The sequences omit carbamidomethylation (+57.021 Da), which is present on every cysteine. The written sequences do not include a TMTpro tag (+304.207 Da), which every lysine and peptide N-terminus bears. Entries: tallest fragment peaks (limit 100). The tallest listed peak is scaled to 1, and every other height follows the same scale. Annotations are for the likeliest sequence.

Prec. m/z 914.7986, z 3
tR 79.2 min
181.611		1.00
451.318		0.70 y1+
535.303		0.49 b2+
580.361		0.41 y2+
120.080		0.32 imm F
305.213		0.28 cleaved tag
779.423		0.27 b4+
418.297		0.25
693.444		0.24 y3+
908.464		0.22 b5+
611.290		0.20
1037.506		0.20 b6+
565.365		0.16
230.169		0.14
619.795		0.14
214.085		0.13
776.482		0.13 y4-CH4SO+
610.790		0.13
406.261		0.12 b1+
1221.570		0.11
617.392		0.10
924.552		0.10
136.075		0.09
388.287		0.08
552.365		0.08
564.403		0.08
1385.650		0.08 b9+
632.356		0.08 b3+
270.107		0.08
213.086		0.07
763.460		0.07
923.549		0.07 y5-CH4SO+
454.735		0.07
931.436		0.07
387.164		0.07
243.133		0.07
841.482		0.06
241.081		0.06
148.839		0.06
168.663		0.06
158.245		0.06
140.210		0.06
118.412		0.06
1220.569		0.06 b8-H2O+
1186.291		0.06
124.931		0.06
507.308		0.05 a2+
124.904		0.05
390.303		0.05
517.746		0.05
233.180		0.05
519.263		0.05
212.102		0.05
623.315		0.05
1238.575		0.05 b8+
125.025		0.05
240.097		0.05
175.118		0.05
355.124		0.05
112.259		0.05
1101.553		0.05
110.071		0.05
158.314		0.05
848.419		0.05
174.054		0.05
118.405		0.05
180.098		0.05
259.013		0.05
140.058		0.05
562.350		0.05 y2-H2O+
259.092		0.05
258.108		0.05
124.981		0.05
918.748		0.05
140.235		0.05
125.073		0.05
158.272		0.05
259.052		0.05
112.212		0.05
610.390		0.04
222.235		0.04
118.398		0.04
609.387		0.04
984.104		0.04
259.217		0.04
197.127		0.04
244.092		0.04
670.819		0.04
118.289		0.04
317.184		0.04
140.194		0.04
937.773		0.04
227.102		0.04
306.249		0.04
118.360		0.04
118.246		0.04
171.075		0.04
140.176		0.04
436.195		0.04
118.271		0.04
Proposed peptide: TEPFEENSFLEQFM[Oxidation]IEK
Estimated confidence: secure, 99%
Mods: oxidation on M14
Monoisotopic mass: 2741.3755 Da
Share of listed intensity explained: 38%
Cleavages seen: 11 of 16
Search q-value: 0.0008
Species: Homo sapiens
Precursor neutral mass: 2741.374 Da
Order not fixed by the main ion series: N7-S8, L10-M14

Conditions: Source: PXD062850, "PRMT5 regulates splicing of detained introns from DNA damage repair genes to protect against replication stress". The sample comes from Homo sapiens. The sample: material: Merkel cell carcinoma cells. Protein digestion was performed with trypsin. The mass spectrometer used was Orbitrap Eclipse, with HCD as the fragmentation method.